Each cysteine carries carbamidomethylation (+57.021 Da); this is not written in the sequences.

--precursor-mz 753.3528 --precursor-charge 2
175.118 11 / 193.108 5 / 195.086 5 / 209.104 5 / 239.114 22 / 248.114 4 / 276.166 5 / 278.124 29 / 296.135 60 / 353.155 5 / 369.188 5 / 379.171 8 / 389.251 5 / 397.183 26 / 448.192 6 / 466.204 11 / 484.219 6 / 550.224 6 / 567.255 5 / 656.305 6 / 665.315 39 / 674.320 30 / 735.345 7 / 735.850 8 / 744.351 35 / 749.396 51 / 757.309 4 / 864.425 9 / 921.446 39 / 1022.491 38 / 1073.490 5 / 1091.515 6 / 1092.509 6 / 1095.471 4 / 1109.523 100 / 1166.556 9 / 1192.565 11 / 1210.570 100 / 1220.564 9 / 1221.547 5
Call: SAHTSTGDGTAMITR
Confidence in the match: 99%
Modified residues: none; Elemental formula: C59H100N20O24S; Calculated monoisotopic mass: 1504.6940 Da; Mass error: -2.0 ppm; Share of listed intensity explained: 89%; Backbone bonds with an ion: 10 of 14; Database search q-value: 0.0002; Protein match: Succinate dehydrogenase [ubiquinone] flavoprotein subunit, mitochondrial (SDHA, P31040); Location: 268-282; Protein's organism: Homo sapiens; Observed mass: 1504.691 Da; Cleavage: one end was not made by the enzyme; Stretches of unproven order: S1-A2, G9-M12
Ion assignments: 175.118 [y1] | 276.166 [y2] | 389.251 [y3] | 749.396 [y7] | 864.425 [y8] | 921.446 [y9] | 1022.491 [y10] | 1109.523 [y11] | 1210.570 [y12] | 674.320 [y13 2+] | 296.135 [b3] | 397.183 [b4] | 484.219 [b5] | 757.309 [b8] | 1091.515 [y11-H2O] | 1192.565 [y12-H2O] | 665.315 [y13-H2O 2+] | 278.124 [b3-H2O] | 379.171 [b4-H2O] | 466.204 [b5-H2O] | 567.255 [b6-H2O] | 550.224 [b12-H2O 2+] | 369.188 [a4] | 744.351 [precursor-H2O 2+] | 209.104 [internal-AH] | 239.114 [internal-HT] | 1092.509 [y11-H2O isotope]

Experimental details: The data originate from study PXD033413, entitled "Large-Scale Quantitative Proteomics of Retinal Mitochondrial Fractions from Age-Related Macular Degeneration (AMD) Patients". Species: Homo sapiens. Conditions of this sample: material: retinal pigment epithelium, organelle-enriched fraction; clinical group: early AMD (Minnesota Grading System stage 2). Protease for the digest: trypsin. Spectra were acquired on Orbitrap Fusion Lumos.